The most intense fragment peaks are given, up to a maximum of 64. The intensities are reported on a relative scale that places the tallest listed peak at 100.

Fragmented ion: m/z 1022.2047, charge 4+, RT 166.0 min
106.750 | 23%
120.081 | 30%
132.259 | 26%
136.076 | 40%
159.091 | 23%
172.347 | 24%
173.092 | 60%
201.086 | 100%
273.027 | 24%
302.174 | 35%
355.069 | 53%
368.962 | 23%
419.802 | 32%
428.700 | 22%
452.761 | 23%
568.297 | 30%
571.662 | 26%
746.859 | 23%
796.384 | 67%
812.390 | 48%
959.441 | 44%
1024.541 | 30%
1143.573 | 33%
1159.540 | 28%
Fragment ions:
568.297,y4
796.384,y6
959.441,y7
1143.573,y9
201.086,b2
173.092,a2
120.081,Imm-F
136.076,Imm-Y
159.091,Imm-W
Proposed sequence: AEVDTFMFEGHDTTTSGISWFLYC[Carbamidomethyl]M[Oxidation]ALYPMHQQR - very low / AEVDTFM[Oxidation]FEGHDTTTSGISWFLYC[Carbamidomethyl]MALYPMHQQR - very low
The doubt is over which residue is modified.
Neutral mass: 4084.790 Da

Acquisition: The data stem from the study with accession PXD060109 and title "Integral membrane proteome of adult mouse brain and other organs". Species of origin: Mus musculus. Recorded for this sample: genotype: wild type; material: kidney; extract: integral membrane fraction (carbonate-extracted); time: adult. The digestion used trypsin.